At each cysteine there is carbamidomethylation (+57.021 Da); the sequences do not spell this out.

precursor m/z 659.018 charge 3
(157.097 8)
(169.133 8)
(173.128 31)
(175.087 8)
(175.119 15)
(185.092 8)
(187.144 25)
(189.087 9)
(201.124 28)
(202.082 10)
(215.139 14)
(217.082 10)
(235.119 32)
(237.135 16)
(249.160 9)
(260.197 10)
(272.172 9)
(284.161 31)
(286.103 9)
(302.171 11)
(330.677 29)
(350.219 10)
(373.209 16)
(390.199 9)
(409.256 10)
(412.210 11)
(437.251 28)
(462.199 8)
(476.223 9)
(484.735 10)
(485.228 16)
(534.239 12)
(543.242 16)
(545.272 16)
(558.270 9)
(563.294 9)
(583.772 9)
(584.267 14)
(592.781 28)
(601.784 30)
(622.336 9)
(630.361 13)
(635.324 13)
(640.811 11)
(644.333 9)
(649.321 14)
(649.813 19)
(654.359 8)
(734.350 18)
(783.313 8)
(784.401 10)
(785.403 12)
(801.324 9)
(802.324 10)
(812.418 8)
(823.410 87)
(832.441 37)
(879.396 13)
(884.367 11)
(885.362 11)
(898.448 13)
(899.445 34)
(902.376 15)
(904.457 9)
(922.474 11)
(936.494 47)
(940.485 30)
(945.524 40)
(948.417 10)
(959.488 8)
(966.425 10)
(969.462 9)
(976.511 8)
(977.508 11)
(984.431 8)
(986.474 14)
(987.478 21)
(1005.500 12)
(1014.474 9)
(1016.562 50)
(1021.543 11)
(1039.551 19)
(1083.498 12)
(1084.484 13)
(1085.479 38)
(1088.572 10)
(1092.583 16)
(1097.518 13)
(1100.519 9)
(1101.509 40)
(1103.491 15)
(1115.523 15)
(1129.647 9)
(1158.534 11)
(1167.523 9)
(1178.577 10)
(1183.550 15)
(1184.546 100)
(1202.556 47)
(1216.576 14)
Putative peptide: GVGAGAAAVASAGVIYPYQPR (prob. 0.99)
Backbone bonds with an ion: 10 of 20
Species: Homo sapiens
Measured neutral mass: 1974.032 Da
Ion assignments:
b2 157.097
y1 175.119
y2 272.172
y5(2+) 330.677
y6(2+) 412.210
y4 563.294
b9 654.359
y6 823.410
b13-H2O 922.474
y7 936.494
b13 940.485
b14-H2O 1021.543
b14 1039.551
y9 1092.583

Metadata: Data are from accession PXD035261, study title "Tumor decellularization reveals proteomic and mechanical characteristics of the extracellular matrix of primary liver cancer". The sample analysed here came from Homo sapiens. Digestion of the proteins employed trypsin. Spectra were acquired by HCD fragmentation; the instrument was Orbitrap Fusion Lumos.